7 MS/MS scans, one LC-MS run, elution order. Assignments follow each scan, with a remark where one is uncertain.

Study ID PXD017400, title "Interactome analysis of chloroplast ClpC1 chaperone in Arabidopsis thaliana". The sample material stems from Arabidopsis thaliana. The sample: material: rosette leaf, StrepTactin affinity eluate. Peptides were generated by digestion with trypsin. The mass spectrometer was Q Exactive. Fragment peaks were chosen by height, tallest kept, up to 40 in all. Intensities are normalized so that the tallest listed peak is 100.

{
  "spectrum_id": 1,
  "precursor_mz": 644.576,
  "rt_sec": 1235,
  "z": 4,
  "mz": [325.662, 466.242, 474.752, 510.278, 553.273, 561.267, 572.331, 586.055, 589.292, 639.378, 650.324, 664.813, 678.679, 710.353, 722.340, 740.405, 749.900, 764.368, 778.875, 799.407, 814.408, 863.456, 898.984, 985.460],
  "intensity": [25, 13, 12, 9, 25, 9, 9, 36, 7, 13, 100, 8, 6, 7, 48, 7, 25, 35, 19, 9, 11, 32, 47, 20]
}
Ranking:
1. SFHGLVVAHALN[+0.9840]GDEQGAMHSLRK [0.85]
Mods: deamidation on N12
Fragment annotation: b9++ = 474.752 | b10++ = 510.278 | y22++++ = 586.055 | y12++ = 664.813 | y19+++ = 678.679 | b14++ = 710.353 | y13++ = 722.340 | b7 = 740.405 | y14++ = 778.875 | y15++ = 814.408

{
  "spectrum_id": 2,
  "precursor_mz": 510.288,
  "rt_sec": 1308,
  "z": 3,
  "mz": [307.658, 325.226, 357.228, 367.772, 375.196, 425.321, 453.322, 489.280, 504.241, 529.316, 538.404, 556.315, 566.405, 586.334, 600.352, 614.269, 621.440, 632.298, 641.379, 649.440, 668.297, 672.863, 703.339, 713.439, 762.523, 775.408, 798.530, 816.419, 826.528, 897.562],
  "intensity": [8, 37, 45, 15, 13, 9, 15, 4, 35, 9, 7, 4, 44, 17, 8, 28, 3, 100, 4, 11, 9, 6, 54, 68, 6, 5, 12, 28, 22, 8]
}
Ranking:
1. AIK[+57.0215]VIMLAQEEAR [0.60]
2. AIKVIM[+57.0215]LAQEEAR [0.10]
Fragment annotation for the leading candidate: b6++ = 357.228 | y3 = 375.196 | y4 = 504.241 | int. K[+57.0215]VIM = 529.316 | y5 = 632.298 | y11++ = 672.863 | y6 = 703.339 | b6 = 713.439 | a7 = 798.530 | y7 = 816.419 | b7 = 826.528 | b8 = 897.562

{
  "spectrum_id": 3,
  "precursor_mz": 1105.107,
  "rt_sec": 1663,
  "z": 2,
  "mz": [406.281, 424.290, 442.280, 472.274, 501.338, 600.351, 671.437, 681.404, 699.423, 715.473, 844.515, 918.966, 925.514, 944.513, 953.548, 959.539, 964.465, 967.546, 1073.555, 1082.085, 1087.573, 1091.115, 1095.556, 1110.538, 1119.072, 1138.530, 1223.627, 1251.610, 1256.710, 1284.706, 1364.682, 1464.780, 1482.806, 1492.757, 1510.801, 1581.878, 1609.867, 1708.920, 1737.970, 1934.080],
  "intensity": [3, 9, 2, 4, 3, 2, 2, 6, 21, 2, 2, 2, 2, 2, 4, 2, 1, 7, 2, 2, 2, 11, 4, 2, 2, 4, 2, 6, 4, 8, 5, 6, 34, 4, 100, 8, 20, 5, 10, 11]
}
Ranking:
1. FQPVKVPEPT[+27.9949]VDETIQILK [0.85]
Mods: formylation on T10; Protein: Chaperone protein ClpC1, chloroplastic (CLPC1, Q9FI56)
Fragment annotation: int. PVKV = 424.290 | y4 = 501.338 | b5 = 600.351 | b6-H2O = 681.404 | b6 = 699.423 | y6 = 715.473 | y7 = 844.515 | b16++ = 918.966 | b8 = 925.514 | y8 = 959.539 | y17++ = 967.546 | y11 = 1284.706 | y13 = 1510.801 | y14 = 1609.867 | y15 = 1737.970 | y17 = 1934.080

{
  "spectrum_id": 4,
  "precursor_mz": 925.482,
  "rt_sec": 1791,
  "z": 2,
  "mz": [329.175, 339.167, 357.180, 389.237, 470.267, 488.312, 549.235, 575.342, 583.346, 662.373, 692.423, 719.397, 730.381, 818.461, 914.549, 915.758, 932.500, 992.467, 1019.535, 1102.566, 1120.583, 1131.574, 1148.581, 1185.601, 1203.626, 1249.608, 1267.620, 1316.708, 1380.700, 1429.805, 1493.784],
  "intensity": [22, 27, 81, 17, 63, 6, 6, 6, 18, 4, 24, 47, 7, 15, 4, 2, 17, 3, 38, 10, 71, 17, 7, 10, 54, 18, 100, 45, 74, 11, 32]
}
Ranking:
1. [+27.9949]-NTLLIM[+15.9949]TSNVGSSVIEK [0.75]
2. NT[+27.9949]LLIM[+15.9949]TSNVGSSVIEK [0.15]
Fragment annotation for the leading candidate: a3 = 329.175 | b3-H2O = 339.167 | b3 = 357.180 | y3 = 389.237 | b4 = 470.267 | y4 = 488.312 | y5 = 575.342 | b5 = 583.346 | y6 = 662.373 | y7 = 719.397 | b6 = 730.381 | y8 = 818.461 | y9 = 932.500 | y10 = 1019.535 | y11-H2O = 1102.566 | y11 = 1120.583 | b10 = 1131.574 | y12-CH4SO = 1203.626 | y12-H2O = 1249.608 | y12 = 1267.620 | y13-CH4SO = 1316.708 | y13 = 1380.700 | y14 = 1493.784

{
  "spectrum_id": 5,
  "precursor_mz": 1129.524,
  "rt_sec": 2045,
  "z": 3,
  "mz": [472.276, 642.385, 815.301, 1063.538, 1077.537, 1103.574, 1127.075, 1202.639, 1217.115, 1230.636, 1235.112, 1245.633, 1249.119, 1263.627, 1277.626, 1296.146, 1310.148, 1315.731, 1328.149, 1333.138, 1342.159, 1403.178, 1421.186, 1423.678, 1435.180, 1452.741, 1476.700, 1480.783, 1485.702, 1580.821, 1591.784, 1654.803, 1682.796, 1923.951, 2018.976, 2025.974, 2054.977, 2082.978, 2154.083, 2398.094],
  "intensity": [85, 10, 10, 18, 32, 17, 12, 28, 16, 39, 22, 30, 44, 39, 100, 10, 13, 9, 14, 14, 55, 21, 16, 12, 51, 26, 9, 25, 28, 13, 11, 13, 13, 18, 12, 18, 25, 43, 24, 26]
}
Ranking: no confident match

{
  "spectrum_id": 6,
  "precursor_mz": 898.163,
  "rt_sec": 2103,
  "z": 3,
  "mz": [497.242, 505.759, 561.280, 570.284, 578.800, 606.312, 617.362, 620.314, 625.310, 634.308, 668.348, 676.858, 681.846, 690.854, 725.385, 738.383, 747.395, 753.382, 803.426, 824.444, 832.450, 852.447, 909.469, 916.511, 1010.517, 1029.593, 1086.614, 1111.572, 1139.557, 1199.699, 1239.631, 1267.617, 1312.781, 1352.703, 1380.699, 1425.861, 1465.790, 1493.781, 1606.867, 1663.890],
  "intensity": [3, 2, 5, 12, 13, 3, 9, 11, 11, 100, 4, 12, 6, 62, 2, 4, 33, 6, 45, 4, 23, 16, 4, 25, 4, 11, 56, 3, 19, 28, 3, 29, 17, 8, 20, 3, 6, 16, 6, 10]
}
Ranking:
1. [+27.9949]-RLGHNFVGTEQILLGLIGEGTGIAAK [0.80]
Fragment annotation: b9++ = 505.759 | b10-H2O++ = 561.280 | b10++ = 570.284 | b5 = 606.312 | y7 = 617.362 | b11-H2O++ = 625.310 | b11++ = 634.308 | b12-H2O++ = 681.846 | b12++ = 690.854 | a6 = 725.385 | b13++ = 747.395 | b6 = 753.382 | y9 = 803.426 | b15++ = 832.450 | b7 = 852.447 | b8 = 909.469 | y10 = 916.511 | b9 = 1010.517 | y11 = 1029.593 | y12 = 1086.614 | b10 = 1139.557 | y13 = 1199.699 | b11 = 1267.617 | y14 = 1312.781 | a12 = 1352.703 | b12 = 1380.699 | y15 = 1425.861 | a13 = 1465.790 | b13 = 1493.781 | b14 = 1606.867 | b15 = 1663.890

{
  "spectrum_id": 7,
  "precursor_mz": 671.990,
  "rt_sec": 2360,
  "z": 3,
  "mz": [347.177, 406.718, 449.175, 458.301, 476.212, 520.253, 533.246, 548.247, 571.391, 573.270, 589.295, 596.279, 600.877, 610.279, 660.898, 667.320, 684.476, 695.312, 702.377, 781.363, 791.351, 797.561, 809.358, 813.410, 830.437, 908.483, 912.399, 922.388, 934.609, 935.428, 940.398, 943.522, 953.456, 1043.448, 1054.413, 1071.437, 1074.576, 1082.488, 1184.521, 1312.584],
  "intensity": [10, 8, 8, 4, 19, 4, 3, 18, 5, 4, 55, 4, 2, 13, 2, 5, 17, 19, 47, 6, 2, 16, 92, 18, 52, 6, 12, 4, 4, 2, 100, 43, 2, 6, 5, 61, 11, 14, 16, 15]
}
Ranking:
1. [+27.9949]-AHPDVFNMMLQILEDGR [0.65]
Fragment annotation: y7-H2O++ = 406.718 | b4 = 449.175 | y4 = 476.212 | a5 = 520.253 | b5 = 548.247 | int. PDVFN = 573.270 | y5 = 589.295 | a6 = 667.320 | b6 = 695.312 | y6 = 702.377 | a7 = 781.363 | b7-H2O = 791.351 | b7 = 809.358 | y7-NH3 = 813.410 | y7 = 830.437 | a8 = 912.399 | b8-H2O = 922.388 | b8 = 940.398 | y8 = 943.522 | a9 = 1043.448 | b9-NH3 = 1054.413 | b9 = 1071.437 | b10 = 1184.521 | b11 = 1312.584